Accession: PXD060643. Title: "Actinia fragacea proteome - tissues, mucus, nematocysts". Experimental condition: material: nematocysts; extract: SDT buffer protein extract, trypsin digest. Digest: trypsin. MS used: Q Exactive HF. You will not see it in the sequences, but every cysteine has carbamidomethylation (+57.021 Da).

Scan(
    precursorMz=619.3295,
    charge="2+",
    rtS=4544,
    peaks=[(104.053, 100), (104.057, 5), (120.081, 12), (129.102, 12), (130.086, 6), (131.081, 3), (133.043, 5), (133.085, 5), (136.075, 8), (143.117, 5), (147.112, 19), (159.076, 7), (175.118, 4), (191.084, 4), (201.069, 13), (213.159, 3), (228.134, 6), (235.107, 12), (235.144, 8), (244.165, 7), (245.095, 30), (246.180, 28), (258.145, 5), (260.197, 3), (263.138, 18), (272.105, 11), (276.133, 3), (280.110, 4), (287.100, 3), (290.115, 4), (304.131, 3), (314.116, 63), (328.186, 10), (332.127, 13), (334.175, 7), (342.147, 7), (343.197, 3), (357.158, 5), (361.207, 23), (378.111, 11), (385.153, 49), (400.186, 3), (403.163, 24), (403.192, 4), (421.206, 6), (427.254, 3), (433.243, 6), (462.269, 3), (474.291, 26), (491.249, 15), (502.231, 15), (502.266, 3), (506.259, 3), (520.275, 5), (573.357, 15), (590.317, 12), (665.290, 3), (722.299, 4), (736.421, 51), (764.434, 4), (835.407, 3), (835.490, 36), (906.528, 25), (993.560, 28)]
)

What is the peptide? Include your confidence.
[Acetyl]-AMSAVYVLDVK (prob. 0.99)

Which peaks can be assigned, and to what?
147.11 y1, 246.18 y2, 361.21 y3, 474.29 y4, 573.36 y5, 736.42 y6, 835.49 y7, 906.53 y8, 993.56 y9, 245.10 b2, 332.13 b3, 403.16 b4, 502.23 b5, 665.29 b6, 129.10 y1-H2O, 130.09 y1-NH3, 343.20 y3-H2O, 314.12 b3-H2O, 385.15 b4-H2O, 304.13 a3, 131.08 internal SA-CO, 159.08 internal SA, 213.16 internal VL, 235.14 internal VY-CO, 258.15 internal SAV, 263.14 internal VY, 272.11 internal MSA-H2O, 290.12 internal MSA, 328.19 internal VLD, 334.18 internal AVY, 421.21 internal SAVY, 427.25 internal VLDV, 433.24 internal AVYV, 491.25 internal YVLD, 104.05 Imm-M, 136.08 Imm-Y

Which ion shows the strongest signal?
That's Imm-M at m/z 104.053, in other words the immonium ion of methionine.

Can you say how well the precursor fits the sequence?
From the calculated m/z, 619.3285, an error of +1.6 ppm follows.